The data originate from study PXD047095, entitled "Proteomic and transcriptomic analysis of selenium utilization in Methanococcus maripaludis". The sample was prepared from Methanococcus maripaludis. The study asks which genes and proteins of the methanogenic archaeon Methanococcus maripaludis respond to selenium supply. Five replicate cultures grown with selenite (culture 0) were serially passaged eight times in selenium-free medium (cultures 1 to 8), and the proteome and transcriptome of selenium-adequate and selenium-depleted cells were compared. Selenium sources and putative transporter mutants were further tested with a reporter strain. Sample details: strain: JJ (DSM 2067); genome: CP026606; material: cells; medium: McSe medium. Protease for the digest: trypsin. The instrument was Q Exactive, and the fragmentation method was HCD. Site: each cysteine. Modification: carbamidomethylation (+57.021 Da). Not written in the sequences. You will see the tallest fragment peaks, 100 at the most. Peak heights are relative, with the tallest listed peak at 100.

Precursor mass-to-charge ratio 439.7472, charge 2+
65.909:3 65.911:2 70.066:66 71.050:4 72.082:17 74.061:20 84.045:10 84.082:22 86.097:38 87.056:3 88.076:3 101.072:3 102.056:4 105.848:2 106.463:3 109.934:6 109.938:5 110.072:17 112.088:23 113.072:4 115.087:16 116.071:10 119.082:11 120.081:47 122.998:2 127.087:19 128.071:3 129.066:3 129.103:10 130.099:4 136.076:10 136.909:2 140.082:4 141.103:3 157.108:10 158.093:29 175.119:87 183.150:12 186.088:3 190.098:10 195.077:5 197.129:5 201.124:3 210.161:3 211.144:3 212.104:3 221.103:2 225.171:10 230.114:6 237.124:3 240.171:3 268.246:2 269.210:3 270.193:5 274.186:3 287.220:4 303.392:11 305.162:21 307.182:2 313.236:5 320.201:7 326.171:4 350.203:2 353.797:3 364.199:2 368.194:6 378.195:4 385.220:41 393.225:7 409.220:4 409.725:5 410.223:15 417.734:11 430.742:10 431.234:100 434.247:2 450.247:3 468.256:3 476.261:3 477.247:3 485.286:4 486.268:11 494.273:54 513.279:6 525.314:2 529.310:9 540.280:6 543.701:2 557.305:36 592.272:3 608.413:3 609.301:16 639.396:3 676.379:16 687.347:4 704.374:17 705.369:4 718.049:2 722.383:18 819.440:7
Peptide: RLDTAFR
Est. probability: 0.99
Mods: none
Formula: C38H63N13O11
Theoretical neutral mass: 877.4770 Da
Share of listed intensity explained: 58%
Bond coverage: 6 of 6
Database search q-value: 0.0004
From protein: Small ribosomal subunit protein uS7 (rps7, Q6LXI3)
Taxon: Methanococcus maripaludis
Residues the ladder does not order: none
Labelled peaks:
74.061 immonium T
86.097 immonium L/I
112.088 immonium R-NH3
120.081 immonium F
157.108 y1-H2O
158.093 y1-NH3
175.119 y1
270.193 b2
305.162 y2-NH3
368.194 b3-NH3
385.220 b3
393.225 y3
430.742 precursor-H2O^2+
431.234 precursor-NH3^2+
468.256 b4-H2O
476.261 y4-H2O
477.247 y4-NH3
486.268 b4
494.273 y4
529.310 a5
540.280 b5-NH3
557.305 b5
592.272 y5-NH3
609.301 y5
676.379 a6
687.347 b6-NH3
704.374 b6
722.383 y6